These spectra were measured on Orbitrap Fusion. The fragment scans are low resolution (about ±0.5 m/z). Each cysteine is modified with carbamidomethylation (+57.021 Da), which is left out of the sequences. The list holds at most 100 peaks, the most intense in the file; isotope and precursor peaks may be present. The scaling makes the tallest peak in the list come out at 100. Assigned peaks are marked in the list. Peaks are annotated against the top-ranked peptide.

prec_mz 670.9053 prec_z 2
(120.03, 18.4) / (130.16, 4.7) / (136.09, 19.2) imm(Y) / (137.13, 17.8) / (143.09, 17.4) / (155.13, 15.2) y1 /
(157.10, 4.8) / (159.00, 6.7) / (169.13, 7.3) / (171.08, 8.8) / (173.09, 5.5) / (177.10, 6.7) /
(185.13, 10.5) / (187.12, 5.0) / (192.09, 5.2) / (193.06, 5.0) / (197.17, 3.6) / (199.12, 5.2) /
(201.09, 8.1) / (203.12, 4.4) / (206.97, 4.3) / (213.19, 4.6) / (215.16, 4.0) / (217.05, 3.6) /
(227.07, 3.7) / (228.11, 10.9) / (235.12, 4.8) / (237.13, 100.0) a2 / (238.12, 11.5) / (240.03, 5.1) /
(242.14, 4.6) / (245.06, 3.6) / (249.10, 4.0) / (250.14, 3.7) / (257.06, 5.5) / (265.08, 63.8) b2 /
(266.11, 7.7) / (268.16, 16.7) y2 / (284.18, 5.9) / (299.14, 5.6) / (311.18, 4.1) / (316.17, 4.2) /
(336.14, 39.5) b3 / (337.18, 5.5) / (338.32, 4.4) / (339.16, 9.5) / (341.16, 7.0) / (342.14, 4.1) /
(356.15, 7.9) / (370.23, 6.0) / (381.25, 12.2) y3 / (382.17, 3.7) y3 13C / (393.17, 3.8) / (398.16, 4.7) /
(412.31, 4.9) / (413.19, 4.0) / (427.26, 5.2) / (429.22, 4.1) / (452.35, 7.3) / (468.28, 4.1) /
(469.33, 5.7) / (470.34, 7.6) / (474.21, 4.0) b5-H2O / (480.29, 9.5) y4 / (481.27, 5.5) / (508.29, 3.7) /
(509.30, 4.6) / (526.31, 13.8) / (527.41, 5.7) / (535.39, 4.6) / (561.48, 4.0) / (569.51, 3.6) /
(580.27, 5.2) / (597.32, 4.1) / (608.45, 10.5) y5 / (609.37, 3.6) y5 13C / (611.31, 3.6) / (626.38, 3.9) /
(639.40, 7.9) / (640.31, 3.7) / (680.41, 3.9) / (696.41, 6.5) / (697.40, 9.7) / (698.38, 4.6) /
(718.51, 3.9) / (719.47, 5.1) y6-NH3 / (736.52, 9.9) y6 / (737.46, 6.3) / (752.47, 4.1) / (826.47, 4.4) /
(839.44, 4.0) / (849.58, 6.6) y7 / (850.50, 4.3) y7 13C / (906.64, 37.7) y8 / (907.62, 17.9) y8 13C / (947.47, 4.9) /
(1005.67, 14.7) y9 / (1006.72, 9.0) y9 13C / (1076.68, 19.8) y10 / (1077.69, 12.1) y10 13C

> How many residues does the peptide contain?
The peptide is 12 residues long.

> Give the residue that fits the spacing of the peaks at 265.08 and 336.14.
The spacing of 71.06 matches alanine (A), whose residue mass is 71.04.

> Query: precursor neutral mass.
M = (m/z − 1.00728) × 2 = 1339.796 Da.

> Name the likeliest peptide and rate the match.
TYAVGIQQVLLK[Label:13C(6)15N(2)]
ID confidence: 99%
Next best: none in contention

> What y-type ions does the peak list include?
y1, y2, y3, y4, y5, y6, y7, y8, y9 and y10.

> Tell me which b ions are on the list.
b2 and b3.

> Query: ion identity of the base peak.
It is a2 at m/z 237.13: the first 2 residues (TY), charge 1+, minus CO.

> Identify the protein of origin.
Importin-8 (IPO8, O15397), residues 296 to 307.